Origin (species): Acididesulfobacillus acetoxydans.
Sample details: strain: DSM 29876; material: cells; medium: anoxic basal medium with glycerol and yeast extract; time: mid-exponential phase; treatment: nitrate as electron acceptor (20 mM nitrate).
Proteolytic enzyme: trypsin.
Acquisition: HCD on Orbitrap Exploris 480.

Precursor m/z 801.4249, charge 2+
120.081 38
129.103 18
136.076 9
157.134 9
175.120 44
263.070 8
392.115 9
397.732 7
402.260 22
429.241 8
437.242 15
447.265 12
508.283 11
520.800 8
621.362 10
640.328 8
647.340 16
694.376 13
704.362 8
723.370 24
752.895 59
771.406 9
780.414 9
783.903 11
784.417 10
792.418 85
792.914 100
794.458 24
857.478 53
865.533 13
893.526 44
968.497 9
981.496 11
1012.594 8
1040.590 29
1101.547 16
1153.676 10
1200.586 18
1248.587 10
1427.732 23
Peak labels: {"175.120": "y1", "402.260": "y3", "981.496": "y8", "704.362": "y12++", "752.895": "y13++", "437.242": "b4", "508.283": "b5", "621.362": "b6", "784.417": "b7", "1200.586": "b11", "1427.732": "b13", "792.418": "parent-H2O++", "792.914": "parent-NH3++", "136.076": "imm(Y)"}
First choice: PPLEAIYTAEDARR
Confidence in the match: 99%
Other candidates: nothing close
Molecular formula: C70H112N20O23 | Precursor mass error: +8.9 ppm | Matched intensity: 50% | Measured neutral mass: 1600.835 Da | Termini: one end was not made by the enzyme